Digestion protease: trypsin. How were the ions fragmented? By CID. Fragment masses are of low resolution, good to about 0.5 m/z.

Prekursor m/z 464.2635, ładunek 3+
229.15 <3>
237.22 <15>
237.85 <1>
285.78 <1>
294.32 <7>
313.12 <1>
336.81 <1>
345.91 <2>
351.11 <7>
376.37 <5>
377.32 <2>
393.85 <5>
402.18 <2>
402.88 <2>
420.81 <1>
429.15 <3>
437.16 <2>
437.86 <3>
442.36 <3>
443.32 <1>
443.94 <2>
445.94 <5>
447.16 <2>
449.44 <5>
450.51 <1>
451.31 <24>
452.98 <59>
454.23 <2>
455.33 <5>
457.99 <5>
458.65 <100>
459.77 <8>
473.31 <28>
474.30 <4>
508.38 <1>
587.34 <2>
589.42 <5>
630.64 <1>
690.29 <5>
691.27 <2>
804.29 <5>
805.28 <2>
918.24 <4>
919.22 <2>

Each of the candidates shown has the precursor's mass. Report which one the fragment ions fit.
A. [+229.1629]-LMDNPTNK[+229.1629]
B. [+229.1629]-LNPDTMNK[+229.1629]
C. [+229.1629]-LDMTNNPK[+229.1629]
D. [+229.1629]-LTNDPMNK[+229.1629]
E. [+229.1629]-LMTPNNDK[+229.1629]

C, peptide [+229.1629]-LDMTNNPK[+229.1629]. Count of matched b and y ions: 4 for A, 1 for B, 12 for C, 3 for D and 2 for E.

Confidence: 0.99
Peak annotations: 237.22 [y(2)++], 294.32 [y(3)++], 345.91 [b(4)++], 351.11 [y(4)++], 376.37 [y(1)+], 377.32 [y(1)+ isotope], 402.88 [b(5)++], 455.33 [y(2)-H2O+], 473.31 [y(2)+], 474.30 [y(2)+ isotope], 589.42 [b(3)+], 690.29 [b(4)+], 691.27 [b(4)+ isotope], 804.29 [b(5)+], 805.28 [b(5)+ isotope], 918.24 [b(6)+], 919.22 [b(6)+ isotope]